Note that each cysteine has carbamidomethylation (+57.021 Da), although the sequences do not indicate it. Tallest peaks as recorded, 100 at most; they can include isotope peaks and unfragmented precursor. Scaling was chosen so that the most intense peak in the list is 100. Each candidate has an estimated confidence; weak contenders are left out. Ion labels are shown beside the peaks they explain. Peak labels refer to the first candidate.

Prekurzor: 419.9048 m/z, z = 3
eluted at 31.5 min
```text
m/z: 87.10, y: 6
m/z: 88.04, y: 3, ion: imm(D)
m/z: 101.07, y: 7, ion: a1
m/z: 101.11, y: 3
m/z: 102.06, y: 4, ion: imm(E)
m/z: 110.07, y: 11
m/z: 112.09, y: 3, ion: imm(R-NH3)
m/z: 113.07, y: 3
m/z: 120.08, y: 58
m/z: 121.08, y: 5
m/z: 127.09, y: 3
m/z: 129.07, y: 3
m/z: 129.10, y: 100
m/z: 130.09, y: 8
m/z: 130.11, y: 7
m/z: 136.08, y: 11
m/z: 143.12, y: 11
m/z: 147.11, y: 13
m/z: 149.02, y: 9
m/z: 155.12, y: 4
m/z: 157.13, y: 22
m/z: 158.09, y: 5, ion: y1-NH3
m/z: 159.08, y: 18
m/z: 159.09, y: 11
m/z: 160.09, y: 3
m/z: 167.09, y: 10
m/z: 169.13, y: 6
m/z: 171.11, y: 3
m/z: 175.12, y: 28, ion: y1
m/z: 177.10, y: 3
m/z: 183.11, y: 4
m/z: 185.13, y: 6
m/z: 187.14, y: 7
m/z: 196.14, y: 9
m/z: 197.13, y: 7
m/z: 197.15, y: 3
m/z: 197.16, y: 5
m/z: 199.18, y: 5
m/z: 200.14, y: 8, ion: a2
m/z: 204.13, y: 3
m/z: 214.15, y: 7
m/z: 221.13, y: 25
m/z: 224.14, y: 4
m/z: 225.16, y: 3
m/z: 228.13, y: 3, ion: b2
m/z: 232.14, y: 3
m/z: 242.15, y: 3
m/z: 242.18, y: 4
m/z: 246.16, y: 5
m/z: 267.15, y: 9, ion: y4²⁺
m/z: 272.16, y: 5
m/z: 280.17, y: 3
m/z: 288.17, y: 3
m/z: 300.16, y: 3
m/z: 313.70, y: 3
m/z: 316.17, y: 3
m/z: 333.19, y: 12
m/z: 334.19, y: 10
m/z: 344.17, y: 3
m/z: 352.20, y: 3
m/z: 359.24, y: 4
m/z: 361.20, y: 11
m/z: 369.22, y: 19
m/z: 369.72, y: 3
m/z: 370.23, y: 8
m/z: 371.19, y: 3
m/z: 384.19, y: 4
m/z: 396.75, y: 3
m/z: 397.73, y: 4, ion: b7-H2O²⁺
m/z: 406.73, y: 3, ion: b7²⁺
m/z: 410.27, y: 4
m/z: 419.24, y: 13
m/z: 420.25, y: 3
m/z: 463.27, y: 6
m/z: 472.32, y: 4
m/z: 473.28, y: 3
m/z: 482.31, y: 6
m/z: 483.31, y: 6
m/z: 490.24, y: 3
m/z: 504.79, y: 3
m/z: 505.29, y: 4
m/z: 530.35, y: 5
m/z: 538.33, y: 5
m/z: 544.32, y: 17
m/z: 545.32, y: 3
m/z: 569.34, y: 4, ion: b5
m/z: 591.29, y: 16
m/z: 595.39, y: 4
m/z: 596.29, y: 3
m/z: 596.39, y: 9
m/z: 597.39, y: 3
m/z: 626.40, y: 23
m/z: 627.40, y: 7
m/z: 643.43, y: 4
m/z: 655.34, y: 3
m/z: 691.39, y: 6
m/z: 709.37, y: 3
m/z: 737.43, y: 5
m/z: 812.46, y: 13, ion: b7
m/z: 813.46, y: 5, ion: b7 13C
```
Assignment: QVLEVRSRDR (0.70)

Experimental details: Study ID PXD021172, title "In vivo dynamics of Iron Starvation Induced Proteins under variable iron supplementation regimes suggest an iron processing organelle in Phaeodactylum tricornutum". The origin of the sample is Phaeodactylum tricornutum. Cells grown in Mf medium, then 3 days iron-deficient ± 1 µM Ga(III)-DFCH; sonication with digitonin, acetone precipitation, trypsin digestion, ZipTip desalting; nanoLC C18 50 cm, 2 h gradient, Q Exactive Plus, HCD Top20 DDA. The digest was prepared with trypsin. The peptides were measured on Q Exactive Plus.